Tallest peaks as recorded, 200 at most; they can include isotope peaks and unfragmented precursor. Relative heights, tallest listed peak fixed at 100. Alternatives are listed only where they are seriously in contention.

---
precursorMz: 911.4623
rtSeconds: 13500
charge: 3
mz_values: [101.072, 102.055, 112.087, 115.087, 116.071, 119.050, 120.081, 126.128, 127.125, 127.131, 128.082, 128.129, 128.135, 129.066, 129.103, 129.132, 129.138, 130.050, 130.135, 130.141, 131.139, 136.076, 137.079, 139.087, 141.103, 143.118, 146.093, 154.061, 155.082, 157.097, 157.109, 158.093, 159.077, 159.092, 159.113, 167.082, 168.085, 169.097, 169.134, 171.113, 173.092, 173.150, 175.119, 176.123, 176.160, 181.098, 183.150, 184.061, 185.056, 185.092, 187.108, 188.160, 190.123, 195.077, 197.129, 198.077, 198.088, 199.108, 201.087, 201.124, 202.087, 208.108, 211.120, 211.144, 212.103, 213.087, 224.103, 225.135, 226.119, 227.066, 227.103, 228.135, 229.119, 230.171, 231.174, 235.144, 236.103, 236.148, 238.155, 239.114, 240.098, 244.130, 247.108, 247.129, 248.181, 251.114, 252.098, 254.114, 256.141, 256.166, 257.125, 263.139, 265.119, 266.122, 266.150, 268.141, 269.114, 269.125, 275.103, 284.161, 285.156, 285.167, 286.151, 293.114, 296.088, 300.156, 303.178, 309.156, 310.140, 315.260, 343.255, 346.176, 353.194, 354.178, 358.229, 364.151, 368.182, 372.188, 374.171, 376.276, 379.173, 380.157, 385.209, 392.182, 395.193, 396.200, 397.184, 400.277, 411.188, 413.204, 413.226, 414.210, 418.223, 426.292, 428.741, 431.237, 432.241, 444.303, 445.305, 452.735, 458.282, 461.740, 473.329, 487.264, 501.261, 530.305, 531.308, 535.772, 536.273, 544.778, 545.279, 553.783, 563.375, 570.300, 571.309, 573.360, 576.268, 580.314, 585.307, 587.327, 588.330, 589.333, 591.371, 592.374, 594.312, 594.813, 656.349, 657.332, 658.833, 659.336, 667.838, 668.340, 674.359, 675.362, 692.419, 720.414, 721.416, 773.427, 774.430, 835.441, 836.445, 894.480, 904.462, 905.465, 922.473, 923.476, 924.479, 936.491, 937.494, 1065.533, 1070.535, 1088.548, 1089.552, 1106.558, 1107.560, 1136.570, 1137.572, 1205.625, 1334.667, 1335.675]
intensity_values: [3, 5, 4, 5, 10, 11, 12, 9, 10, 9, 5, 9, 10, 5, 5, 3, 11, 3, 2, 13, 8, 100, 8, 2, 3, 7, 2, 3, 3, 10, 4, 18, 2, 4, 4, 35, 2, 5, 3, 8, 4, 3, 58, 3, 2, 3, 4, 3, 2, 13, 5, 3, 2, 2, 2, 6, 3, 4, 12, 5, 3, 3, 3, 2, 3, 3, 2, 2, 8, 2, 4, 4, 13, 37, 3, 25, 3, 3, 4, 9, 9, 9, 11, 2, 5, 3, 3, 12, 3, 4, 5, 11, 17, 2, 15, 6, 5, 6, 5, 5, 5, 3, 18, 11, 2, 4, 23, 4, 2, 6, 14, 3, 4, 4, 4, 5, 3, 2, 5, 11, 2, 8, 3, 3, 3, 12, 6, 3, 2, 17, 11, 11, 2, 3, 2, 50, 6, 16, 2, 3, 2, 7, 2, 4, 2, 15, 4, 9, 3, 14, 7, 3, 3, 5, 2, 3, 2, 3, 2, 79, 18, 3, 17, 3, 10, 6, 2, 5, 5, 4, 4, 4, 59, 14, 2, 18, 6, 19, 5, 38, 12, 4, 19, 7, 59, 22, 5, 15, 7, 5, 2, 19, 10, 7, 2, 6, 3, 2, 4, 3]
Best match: (tmt)-LTFEDSPSVEYVAEYVSGVQQR
ID confidence: firm
Other candidates: none close
Formula: C119[13C]4H187N28[15N]O41
Precursor error: +3.9 ppm
Bond coverage: 19 of 21
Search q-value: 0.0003
Identified fragments:
imm Q: 101.072
imm E: 102.055
imm R-NH3: 112.087
imm F: 120.081
reporter ion: 126.128
reporter ion: 127.125
reporter ion: 127.131
reporter ion: 128.129
reporter ion: 128.135
internal GV-CO: 129.103
reporter ion: 129.132
reporter ion: 129.138
reporter ion: 130.135
reporter ion: 130.141
reporter ion: 131.139
imm Y: 136.076
imm Y 13C: 137.079
internal VA-CO: 143.118
internal GV: 157.097
y(1)-H2O: 157.109
y(1)-NH3: 158.093
internal SV-CO: 159.113
internal SP-H2O: 167.082
internal SP-H2O 13C: 168.085
internal SV-H2O: 169.097
internal VA: 171.113
internal AE-CO: 173.092
y(1): 175.119
y(1) 13C: 176.123
internal SP: 185.092
internal SV: 187.108
internal AE: 201.087
internal VE-CO: 201.124
internal VSG-H2O: 226.119
internal VQ: 228.135
internal VE: 229.119
intact tag: 230.171
intact tag 13C: 231.174
internal YV-CO: 235.144
internal YV-CO 13C: 236.148
internal VSG: 244.130
internal QQ: 257.125
internal YV: 263.139
internal EY-CO: 265.119
internal EY-CO 13C: 266.122
internal PSV-H2O: 266.150
internal EY-H2O: 275.103
internal PSV: 284.161
internal GVQ: 285.156
y(2)-H2O: 285.167
y(2)-NH3: 286.151
internal EY: 293.114
internal VAE: 300.156
y(2): 303.178
a(1): 315.260
b(1): 343.255
internal AEY: 364.151
internal SGVQ: 372.188
internal VEY-H2O: 374.171
internal VEY: 392.182
internal PSVE: 413.204
y(3)-H2O: 413.226
b(2)-H2O: 426.292
y(3): 431.237
y(3) 13C: 432.241
b(2): 444.303
b(2) 13C: 445.305
y(4): 530.305
y(4) 13C: 531.308
a(3): 563.375
y(5)-NH3: 570.300
y(5)-NH3 13C: 571.309
b(3)-H2O: 573.360
internal PSVEY: 576.268
y(5): 587.327
y(5) 13C: 588.330
y(5) 13C2: 589.333
b(3): 591.371
b(3) 13C: 592.374
y(6)-H2O: 656.349
y(6)-NH3: 657.332
y(6): 674.359
y(6) 13C: 675.362
a(4): 692.419
b(4): 720.414
b(4) 13C: 721.416
y(7): 773.427
y(7) 13C: 774.430
b(5): 835.441
b(5) 13C: 836.445
a(6): 894.480
b(6)-H2O: 904.462
b(6)-H2O 13C: 905.465
b(6): 922.473
b(6) 13C: 923.476
b(6) 13C2: 924.479
y(8): 936.491
y(8) 13C: 937.494
y(9): 1065.533
b(8)-H2O: 1088.548
b(8)-H2O 13C: 1089.552
b(8): 1106.558
b(8) 13C: 1107.560
y(10): 1136.570
y(10) 13C: 1137.572
b(9): 1205.625
b(10): 1334.667
b(10) 13C: 1335.675

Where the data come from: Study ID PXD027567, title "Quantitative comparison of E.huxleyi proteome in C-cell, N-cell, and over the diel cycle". In terms of species, the sample is from Emiliania huxleyi. Protein digestion was performed with trypsin. Instrument: Q Exactive HF, HCD.